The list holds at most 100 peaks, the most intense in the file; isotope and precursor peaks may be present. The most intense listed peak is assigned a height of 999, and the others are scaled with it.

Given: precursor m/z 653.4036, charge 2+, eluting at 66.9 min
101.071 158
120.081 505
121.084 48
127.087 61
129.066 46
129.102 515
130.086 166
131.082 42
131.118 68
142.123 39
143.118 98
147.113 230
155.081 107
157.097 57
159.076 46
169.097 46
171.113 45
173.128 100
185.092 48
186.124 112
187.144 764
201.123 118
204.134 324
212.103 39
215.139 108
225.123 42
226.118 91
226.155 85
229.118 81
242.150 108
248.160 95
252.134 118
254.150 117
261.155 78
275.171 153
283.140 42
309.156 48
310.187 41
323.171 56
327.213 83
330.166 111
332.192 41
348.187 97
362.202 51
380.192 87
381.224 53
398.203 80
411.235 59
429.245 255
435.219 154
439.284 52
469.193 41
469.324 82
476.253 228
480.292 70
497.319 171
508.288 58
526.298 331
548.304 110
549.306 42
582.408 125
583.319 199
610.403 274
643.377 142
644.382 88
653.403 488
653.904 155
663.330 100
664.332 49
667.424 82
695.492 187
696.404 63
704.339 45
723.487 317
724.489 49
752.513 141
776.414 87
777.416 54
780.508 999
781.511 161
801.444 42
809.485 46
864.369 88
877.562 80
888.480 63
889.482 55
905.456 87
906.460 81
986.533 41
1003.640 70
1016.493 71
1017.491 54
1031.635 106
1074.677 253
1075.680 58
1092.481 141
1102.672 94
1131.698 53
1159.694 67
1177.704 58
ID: GIRAVLLGPPGAGK (99%)
Modifications: none; Molecular formula: C59H104N18O15; Theoretical neutral mass: 1304.7929 Da; Mass error: -0.2 ppm; Intensity explained: 57%; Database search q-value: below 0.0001; Protein's organism: Mus musculus; Precursor neutral mass: 1304.793 Da; Residues the ladder does not order: G1-I2, A4-V5
Peak identities: y1 (147.11); y2 (204.13); y3 (275.17); y4 (332.19); y5 (429.25); y6 (526.30); y7 (583.32); y8 (696.40); y9 (809.49); b2 (171.11); b3 (327.21); b5 (497.32); b6 (610.40); b7 (723.49); b8 (780.51); b9 (877.56); b9++ (439.28); b11 (1031.64); b12 (1102.67); b13 (1159.69); y1-H2O (129.10); y1-NH3 (130.09); y2-H2O (186.12); b3-NH3 (310.19); b4-NH3 (381.22); b5-NH3 (480.29); a2 (143.12); a5 (469.32); a6 (582.41); a7 (695.49); a8 (752.51); a11 (1003.64); a12 (1074.68); a13 (1131.70); p++ (653.40); PGA internal (226.12); GPP internal (252.13); PGAG internal (283.14); GPPG internal (309.16); PPGA internal (323.17); PPGAG internal (380.19); p++ M+1 (653.90); b7 M+1 (724.49); b8 M+1 (781.51); a12 M+1 (1075.68)
Another precursor seems to contribute: ASLQELDLSSNK (2+, m/z 652.84): b2 (159.08); y2 (261.16); y3 (348.19); y4 (435.22); y5 (548.30); y6 (663.33); y7 (776.41); y8 (905.46)

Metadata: The sample was obtained from Mus musculus. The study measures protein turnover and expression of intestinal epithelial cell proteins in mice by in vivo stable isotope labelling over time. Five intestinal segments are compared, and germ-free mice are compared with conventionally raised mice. Conditions of this sample: fraction: SAX fraction pH 11. enzyme=trypsin. Note that fragmentation was by HCD.